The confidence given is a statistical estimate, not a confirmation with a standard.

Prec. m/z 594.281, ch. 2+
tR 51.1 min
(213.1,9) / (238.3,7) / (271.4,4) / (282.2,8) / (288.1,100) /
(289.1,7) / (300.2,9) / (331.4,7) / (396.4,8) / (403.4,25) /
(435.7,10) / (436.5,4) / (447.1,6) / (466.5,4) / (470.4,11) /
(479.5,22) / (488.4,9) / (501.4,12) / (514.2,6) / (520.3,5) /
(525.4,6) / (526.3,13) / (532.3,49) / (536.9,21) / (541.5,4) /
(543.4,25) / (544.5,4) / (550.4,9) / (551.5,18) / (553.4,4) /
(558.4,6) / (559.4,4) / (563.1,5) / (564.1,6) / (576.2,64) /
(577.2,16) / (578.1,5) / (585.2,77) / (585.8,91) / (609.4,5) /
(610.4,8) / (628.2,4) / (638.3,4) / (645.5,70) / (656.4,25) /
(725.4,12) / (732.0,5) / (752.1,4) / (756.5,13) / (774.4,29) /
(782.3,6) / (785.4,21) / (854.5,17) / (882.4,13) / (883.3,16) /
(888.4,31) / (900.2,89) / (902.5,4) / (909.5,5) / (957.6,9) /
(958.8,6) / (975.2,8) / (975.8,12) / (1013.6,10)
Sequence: DPSNELEDLR, 0.99
PTMs: none
Molecular formula: C48H78N14O21
Calculated mass: 1186.5466 Da
Intensity explained: 63%
Protein: Nesprin-3 (Syne3, Q4FZC9)
Taxon: Mus musculus
Peak annotations: 288.1 = y2 | 403.4 = y3 | 532.3 = y4 | 645.5 = y5 | 774.4 = y6 | 888.4 = y7 | 488.4 = y8 2+ | 536.9 = y9 2+ | 213.1 = b2 | 300.2 = b3 | 543.4 = b5 | 656.4 = b6 | 785.4 = b7 | 900.2 = b8 | 1013.6 = b9 | 271.4 = y2-NH3 | 514.2 = y4-H2O | 756.5 = y6-H2O | 479.5 = y8-H2O 2+ | 282.2 = b3-H2O | 396.4 = b4-H2O | 526.3 = b5-NH3 | 638.3 = b6-H2O | 882.4 = b8-H2O | 883.3 = b8-NH3 | 585.2 = prec-H2O 2+ | 544.5 = b5 isotope

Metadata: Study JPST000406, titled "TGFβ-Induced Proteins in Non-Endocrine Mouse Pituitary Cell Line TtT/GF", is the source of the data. The specimen is from Mus musculus. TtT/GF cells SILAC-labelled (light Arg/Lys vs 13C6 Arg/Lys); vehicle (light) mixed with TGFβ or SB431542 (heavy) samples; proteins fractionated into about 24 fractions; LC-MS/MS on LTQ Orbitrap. Sample conditions: strain: TtT/GF; material: cultured cells; silac mix: vehicle (light) and SB431542 TGFβ receptor I inhibitor (heavy); fraction: fraction 1. Protease for the digest: trypsin. Analysis was carried out on LTQ Orbitrap. Expect fragment mass errors of up to 0.5 m/z.